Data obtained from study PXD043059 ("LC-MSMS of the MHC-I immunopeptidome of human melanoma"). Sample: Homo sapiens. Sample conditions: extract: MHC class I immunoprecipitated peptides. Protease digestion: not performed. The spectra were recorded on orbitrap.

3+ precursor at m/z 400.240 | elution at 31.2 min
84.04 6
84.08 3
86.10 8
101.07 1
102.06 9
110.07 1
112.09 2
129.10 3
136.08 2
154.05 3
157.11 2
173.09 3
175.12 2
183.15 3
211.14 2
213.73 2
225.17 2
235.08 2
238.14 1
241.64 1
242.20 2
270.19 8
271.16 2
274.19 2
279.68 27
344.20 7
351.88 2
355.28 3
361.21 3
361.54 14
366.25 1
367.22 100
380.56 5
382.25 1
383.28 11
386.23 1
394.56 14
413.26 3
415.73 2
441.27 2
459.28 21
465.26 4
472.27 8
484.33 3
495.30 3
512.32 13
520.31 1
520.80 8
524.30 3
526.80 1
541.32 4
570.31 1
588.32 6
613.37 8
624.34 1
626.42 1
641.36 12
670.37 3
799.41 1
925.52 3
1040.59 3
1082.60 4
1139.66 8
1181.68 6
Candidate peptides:
1) RLLEEQRRV (very strong)
Mods: none
Formula: C50H91N19O15
Calculated monoisotopic mass: 1197.6942 Da
Explained intensity: 42%
Cleavages seen: 6 of 8
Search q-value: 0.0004
Species: Homo sapiens
Annotated peaks:
274.19 y2
279.68 y4 2+
344.20 y5 2+
465.26 y7 2+
270.19 b2
383.28 b3
512.32 b4
641.36 b5
925.52 b7
541.32 b8 2+
413.26 y3-NH3
271.16 y4-NH3 2+
670.37 y5-NH3
799.41 y6-NH3
366.25 b3-NH3
495.30 b4-NH3
624.34 b5-NH3
242.20 a2
355.28 a3
484.33 a4
613.37 a5
394.56 prec-NH3 3+
441.27 internal-QRR
570.31 internal-EQRR
84.04 E-H2O immonium
86.10 L/I immonium
101.07 Q immonium
102.06 E immonium
112.09 R-NH3 immonium